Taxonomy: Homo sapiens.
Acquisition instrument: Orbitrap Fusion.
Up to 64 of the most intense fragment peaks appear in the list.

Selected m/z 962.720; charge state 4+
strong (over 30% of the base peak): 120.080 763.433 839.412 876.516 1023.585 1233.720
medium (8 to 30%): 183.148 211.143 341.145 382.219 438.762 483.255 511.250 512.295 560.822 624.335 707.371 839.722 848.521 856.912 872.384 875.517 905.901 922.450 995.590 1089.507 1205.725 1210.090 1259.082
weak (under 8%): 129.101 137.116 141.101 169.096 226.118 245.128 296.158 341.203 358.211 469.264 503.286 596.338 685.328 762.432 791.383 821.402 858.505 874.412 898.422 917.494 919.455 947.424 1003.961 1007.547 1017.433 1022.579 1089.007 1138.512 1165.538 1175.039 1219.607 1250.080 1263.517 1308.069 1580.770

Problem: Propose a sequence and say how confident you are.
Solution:
* ER[Label:13C(6)15N(4)]PISLGIFPLPAGDGLLT[Phospho]PDAQK[Label:13C(6)15N(2)]GGET[Phospho]PGSEQWK[Label:13C(6)15N(2)] 99%

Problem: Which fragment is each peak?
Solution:
120.080 → immonium F
137.116 → y(1)-H2O
141.101 → internal PA-CO
169.096 → internal PA
183.148 → internal PI-CO
211.143 → internal PI
226.118 → internal PAG
245.128 → internal FP
296.158 → b(2)
341.145 → internal PAGD
341.203 → y(2)
358.211 → internal IFP
382.219 → b(7)(2+)
438.762 → b(8)(2+)
469.264 → y(3)
503.286 → b(9)-H2O(2+)
511.250 → internal PAGDGL
512.295 → b(9)(2+)
560.822 → b(10)(2+)
763.433 → b(7)
821.402 → y(7)-H2O
839.412 → y(7)
848.521 → a(8)
856.912 → y(16)-H3PO4(2+)
858.505 → b(8)-H2O
872.384 → y(24)(3+)
876.516 → b(8)
905.901 → y(16)(2+)
922.450 → y(8)-H3PO4
947.424 → y(17)-H3PO4(2+)
995.590 → a(9)
1003.961 → y(18)-H3PO4(2+)
1023.585 → b(9)
1089.007 → y(20)-H3PO4(2+)
1089.507 → y(20)-H3PO4(2+) 13C
1165.538 → y(11)-H3PO4
1175.039 → y(22)-H3PO4(2+)
1205.725 → a(11)
1233.720 → b(11)
1259.082 → y(24)-H3PO4(2+)
1263.517 → y(11)
1308.069 → y(24)(2+)

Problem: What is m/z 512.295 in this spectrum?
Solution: That's b(9)(2+) at m/z 512.295, in other words the first 9 residues (ERPISLGIF), charge 2+.

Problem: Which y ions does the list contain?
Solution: y2, y3, y7, y11, y16 and y24.